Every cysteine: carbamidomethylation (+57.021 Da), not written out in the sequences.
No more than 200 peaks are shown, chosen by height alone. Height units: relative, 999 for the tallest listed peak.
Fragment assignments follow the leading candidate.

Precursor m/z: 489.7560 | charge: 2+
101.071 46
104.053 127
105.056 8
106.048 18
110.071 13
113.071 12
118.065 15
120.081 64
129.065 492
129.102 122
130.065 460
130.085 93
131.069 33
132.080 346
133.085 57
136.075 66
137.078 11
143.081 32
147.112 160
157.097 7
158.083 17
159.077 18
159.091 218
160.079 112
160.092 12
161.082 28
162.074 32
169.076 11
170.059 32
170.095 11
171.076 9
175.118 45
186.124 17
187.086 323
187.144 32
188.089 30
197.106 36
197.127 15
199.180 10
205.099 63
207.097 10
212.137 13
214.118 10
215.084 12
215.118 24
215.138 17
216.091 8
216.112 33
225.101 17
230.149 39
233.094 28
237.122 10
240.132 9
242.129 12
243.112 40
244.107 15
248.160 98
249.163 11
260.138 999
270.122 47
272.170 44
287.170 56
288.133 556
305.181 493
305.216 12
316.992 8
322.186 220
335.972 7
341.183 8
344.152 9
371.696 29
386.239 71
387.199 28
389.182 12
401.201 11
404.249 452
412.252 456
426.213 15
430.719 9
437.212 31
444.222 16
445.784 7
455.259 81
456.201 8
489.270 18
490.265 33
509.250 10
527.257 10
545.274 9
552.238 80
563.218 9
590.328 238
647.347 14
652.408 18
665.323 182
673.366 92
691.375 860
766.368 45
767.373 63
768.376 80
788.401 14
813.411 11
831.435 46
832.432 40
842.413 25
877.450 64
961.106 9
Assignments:
ion	m/z
y1	147.11
y2	248.16
y3	305.18
y4	404.25
y5	590.33
y6	691.38
y7	877.45
b2	288.13
b3	389.18
y1-H2O	129.10
y1-NH3	130.09
y2-H2O	230.15
y3-H2O	287.17
y4-H2O	386.24
y6-H2O	673.37
y7-NH3(2+)	430.72
b2-H2O	270.12
a2	260.14
internal-VG	157.10
internal-GT	159.08
internal-TWV	387.20
internal-TWVG	444.22
imm W	159.09
y2 13C	249.16
Sequence: TWTWVGTK
Confidence in the match: 0.99
PTMs: none
Calculated mass: 977.4971 Da
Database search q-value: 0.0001
Taxon: Homo sapiens
Order not fixed by the main ion series: none

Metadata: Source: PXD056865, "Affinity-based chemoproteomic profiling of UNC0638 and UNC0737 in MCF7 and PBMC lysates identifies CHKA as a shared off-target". Organism(s): Homo sapiens. Affinity-based chemoproteomics was used to find protein targets of the G9a/GLP inhibitor UNC0638 and its inactive control UNC0737. A biotinylated UNC0638 analogue on streptavidin beads enriched binders from MCF7 or PBMC lysates pre-incubated with DMSO, UNC0638 or UNC0737 as competitors. Sample details: strain: peripheral blood mononuclear cells; material: whole cell lysate; extract: affinity pull-down on immobilised UNC0965 (biotinylated UNC0638). For digestion, trypsin was used. MS/MS acquired on Q Exactive. The peak lists were processed by MaxQuant, which moves fragments of known charge to their 1+ m/z.